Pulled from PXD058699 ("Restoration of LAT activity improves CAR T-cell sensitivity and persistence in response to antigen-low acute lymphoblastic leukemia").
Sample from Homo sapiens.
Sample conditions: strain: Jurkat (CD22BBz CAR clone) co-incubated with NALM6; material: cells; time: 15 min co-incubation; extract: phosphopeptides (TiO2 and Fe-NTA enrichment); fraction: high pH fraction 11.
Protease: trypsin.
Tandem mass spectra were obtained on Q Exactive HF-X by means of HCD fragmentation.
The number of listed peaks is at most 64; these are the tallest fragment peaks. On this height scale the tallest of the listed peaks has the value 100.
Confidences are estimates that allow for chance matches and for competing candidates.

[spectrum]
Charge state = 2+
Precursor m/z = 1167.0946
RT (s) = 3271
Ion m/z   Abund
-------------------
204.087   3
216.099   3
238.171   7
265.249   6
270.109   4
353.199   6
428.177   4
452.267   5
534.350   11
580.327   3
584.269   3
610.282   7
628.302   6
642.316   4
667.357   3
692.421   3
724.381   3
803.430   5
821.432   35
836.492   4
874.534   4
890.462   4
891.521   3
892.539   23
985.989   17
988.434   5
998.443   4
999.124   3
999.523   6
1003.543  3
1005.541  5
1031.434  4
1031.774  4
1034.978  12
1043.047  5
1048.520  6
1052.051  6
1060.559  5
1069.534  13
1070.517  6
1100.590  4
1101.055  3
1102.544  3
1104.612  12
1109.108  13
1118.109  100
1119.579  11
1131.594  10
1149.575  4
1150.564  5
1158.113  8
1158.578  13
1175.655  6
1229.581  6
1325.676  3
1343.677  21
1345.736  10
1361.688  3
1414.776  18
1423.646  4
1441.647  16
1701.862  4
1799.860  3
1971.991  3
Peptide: K(+4.03)K(+4.03)PGDASSLPDAGLS(+79.97)PGSQVDSK(+4.03) (prob. 99%)
Molecular formula: C94H146[2H]12N27O39P
Calculated mass: 2332.1701 Da
Precursor mass error: +1.9 ppm
Intensity explained: 75%
Bond coverage: 14 of 22
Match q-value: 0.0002
Taxon: Homo sapiens
Measured neutral mass: 2332.175 Da
What each peak is:
216.099	internal SQ
238.171	y2
265.249	b2
270.109	internal PGD
353.199	y3
428.177	internal PGDAS
452.267	y4
534.350	b5
580.327	y5
584.269	internal PGSQVD
667.357	y6
692.421	b7
724.381	y7
803.430	y8-H2O
821.432	y8
874.534	b9-H2O
890.462	y9-H3PO4
892.539	b9
985.989	y21-H3PO4²⁺
988.434	y9
999.523	b21-H3PO4²⁺
1003.543	y10-H3PO4
1034.978	y21²⁺
1043.047	b22-H3PO4²⁺
1048.520	b21²⁺
1052.051	y22-H3PO4²⁺
1060.559	y11-H3PO4
1104.612	b11
1118.109	precursor-H3PO4²⁺
1131.594	y12-H3PO4
1158.578	precursor-NH3²⁺
1175.655	b12
1229.581	y12
1343.677	y14-H3PO4
1414.776	b15-H3PO4
1423.646	y14-H2O
1441.647	y14
1701.862	y18-H3PO4
1799.860	y18